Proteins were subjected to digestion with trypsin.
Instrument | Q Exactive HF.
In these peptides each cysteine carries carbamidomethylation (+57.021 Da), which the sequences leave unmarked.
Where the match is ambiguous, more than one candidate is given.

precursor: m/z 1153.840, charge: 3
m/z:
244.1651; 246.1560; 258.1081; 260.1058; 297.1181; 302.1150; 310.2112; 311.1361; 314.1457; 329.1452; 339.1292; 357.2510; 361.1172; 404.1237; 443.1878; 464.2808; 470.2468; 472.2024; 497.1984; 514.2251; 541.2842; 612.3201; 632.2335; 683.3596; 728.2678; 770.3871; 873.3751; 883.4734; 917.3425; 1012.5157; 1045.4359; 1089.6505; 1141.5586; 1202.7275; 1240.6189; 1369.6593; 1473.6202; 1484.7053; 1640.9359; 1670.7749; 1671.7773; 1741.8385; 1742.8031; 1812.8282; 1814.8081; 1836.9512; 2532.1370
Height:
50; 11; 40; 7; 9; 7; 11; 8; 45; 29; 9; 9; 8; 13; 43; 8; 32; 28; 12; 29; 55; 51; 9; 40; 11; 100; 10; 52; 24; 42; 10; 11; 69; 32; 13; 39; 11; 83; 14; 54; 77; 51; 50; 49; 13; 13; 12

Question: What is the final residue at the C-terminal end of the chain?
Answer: That is arginine (R).

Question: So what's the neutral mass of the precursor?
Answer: (m/z − 1.00728) × 3 = 3458.498 Da.

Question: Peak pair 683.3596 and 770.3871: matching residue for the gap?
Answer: The residue matching the gap of 87.0275 is serine (S), residue mass 87.0320.

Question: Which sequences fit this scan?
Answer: NAQEACAGDPTSGECVAAWDEVEELSAAASHAR
ID confidence: good, 90%

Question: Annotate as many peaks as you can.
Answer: 246.16 -> y2, 258.11 -> int QE, 260.11 -> int CV, 297.12 -> b3-NH3, 302.12 -> int WD, 311.14 -> int AQE-H2O, 314.15 -> b3, 329.15 -> int AQE, 361.12 -> int EAC, 404.12 -> int CAGD, 443.19 -> b4, 470.25 -> y4, 472.20 -> int PTSGE, 497.20 -> b5-NH3, 514.23 -> b5, 541.28 -> y5, 612.32 -> y6, 632.23 -> int PTSGEC, 683.36 -> y7, 728.27 -> b7-NH3, 770.39 -> y8, 883.47 -> y9, 917.34 -> b9, 1012.52 -> y10, 1141.56 -> y11, 1240.62 -> y12, 1369.66 -> y13, 1473.62 -> y28++, 1484.71 -> y14, 1670.77 -> y15, 1671.78 -> y15 isotope

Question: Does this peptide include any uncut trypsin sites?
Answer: The peptide contains none.

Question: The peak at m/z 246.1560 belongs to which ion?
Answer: m/z 246.1560: y2, the last 2 residues (AR), charge 1+.